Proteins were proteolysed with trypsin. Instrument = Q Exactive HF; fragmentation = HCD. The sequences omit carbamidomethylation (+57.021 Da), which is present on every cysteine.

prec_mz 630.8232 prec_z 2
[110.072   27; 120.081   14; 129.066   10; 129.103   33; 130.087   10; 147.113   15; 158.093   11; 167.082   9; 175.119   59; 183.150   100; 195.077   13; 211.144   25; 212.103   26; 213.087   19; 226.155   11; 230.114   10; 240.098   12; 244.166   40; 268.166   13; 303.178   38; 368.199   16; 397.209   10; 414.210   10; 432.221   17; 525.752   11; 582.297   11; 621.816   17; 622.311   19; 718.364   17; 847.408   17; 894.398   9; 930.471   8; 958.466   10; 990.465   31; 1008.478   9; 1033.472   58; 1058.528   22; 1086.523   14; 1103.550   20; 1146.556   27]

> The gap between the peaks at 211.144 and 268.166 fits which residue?
Here the gap is 57.022, a match for glycine (G) with its residue mass of 57.021.

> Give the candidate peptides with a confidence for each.
#1 PLGEEFREGAR (firm, 99%)

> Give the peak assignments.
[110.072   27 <n/a>; 120.081   14 <imm F>; 129.066   10 <internal GA>; 129.103   33 <n/a>; 130.087   10 <n/a>; 147.113   15 <n/a>; 158.093   11 <y1-NH3>; 167.082   9 <n/a>; 175.119   59 <y1>; 183.150   100 <a2>; 195.077   13 <n/a>; 211.144   25 <b2>; 212.103   26 <n/a>; 213.087   19 <n/a>; 226.155   11 <n/a>; 230.114   10 <n/a>; 240.098   12 <n/a>; 244.166   40 <n/a>; 268.166   13 <b3>; 303.178   38 <y3>; 368.199   16 <y6(2+)>; 397.209   10 <b4>; 414.210   10 <y4-H2O>; 432.221   17 <y4>; 525.752   11 <y9(2+)>; 582.297   11 <y10(2+)>; 621.816   17 <precursor-H2O(2+)>; 622.311   19 <precursor-NH3(2+)>; 718.364   17 <y6-NH3>; 847.408   17 <y7-NH3>; 894.398   9 <n/a>; 930.471   8 <a8>; 958.466   10 <b8>; 990.465   31 <n/a>; 1008.478   9 <n/a>; 1033.472   58 <y9-NH3>; 1058.528   22 <a10>; 1086.523   14 <b10>; 1103.550   20 <n/a>; 1146.556   27 <y10-NH3>]

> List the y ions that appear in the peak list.
y1, y3, y4, y6, y9 and y10.

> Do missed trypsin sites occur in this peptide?
1 (after R7).

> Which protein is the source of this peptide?
Apolipoprotein A-I (APOA1, P15497, Bos taurus), residues 144 to 154.

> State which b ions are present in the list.
b2, b3, b4, b8 and b10.